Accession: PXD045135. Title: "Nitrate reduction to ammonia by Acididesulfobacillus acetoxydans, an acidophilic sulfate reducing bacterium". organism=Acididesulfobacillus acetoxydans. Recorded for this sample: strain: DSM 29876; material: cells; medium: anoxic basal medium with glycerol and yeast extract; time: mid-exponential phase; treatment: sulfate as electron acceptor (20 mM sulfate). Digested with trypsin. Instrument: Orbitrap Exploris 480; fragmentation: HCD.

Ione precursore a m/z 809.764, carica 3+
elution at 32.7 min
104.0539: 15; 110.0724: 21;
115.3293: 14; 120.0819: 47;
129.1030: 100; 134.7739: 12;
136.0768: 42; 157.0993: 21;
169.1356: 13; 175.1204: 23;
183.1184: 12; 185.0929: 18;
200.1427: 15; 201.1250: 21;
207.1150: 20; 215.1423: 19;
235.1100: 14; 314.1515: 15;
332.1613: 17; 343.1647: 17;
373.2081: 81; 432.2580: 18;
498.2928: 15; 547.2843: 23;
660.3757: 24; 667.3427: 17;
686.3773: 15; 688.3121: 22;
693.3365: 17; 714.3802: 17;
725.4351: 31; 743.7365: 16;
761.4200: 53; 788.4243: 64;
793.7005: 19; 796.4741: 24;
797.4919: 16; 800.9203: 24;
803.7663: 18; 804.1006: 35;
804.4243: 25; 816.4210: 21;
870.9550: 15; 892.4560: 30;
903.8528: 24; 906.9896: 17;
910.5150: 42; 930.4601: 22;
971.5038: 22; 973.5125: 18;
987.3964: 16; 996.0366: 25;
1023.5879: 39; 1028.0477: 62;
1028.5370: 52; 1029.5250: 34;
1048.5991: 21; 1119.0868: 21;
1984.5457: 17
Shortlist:
1) VRDLLQANIM(+15.99)DIVNKAEDPEK, highly likely, 90%
PTMs: oxidation on M10 | Share of listed intensity explained: 39% | Backbone bonds with an ion: 9 of 20 | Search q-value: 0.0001 | Observed mass: 2426.270 Da
Peaks accounted for:
104.0539  immonium M
129.1030  y(1)-H2O
373.2081  y(3)
688.3121  y(6)
725.4351  b(6)
788.4243  precursor-CH4SO(3+)
796.4741  b(7)
803.7663  precursor-H2O(3+)
804.1006  precursor-NH3(3+)
816.4210  y(7)
910.5150  b(8)
930.4601  y(8)
1023.5879  b(9)
1028.0477  b(18)(2+)
1029.5250  y(9)